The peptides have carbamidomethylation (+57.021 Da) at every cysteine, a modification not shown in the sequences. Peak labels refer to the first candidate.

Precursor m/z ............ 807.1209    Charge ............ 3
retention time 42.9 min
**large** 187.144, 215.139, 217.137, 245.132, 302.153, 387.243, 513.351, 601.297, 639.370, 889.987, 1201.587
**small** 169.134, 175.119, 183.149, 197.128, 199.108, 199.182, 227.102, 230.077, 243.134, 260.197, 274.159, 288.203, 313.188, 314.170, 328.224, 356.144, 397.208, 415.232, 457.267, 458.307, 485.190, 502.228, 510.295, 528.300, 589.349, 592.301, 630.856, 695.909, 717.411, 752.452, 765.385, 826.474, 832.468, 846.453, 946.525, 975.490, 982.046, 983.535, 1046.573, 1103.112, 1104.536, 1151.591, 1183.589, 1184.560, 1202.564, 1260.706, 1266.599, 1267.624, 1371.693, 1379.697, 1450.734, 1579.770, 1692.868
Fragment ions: 175.119 -> y1+; 288.203 -> y2+; 513.351 -> y4+; 826.474 -> y7+; 639.370 -> y11++; 695.909 -> y12++; 752.452 -> y13++; 832.468 -> y14++; 889.987 -> y15++; 946.525 -> y16++; 982.046 -> y17++; 1046.573 -> y18++; 1103.112 -> y19++; 215.139 -> b2+; 328.224 -> b3+; 457.267 -> b4+; 528.300 -> b5+; 1260.706 -> y11-NH3+; 630.856 -> y11-NH3++; 197.128 -> b2-H2O+; 510.295 -> b5-H2O+; 187.144 -> a2+; 314.170 -> internal-LEA
Sequence: TLLEALDCILPPTRPTDKPLR
How sure: 99%
Other possibilities: -
Molecular formula: C107H183N29O32S
Precursor error: +4.3 ppm
Intensity explained: 37%
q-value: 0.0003
Observed mass: 2418.341 Da
Cleavage: one end was not made by the enzyme
Order taken from the database: T1-L2, P11-R14, P15-D17, K18-P19

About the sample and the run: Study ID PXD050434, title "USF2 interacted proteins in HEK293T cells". Species: Homo sapiens. Conditions of this sample: strain: HEK293T; material: cells; genotype: overexpression of GFP-USF2; treatment: GFP-Trap pull-down (bait GFP-USF2); extract: GFP-Trap eluate. Protease: trypsin. Spectra were acquired by HCD fragmentation; the instrument was Orbitrap Exploris 240.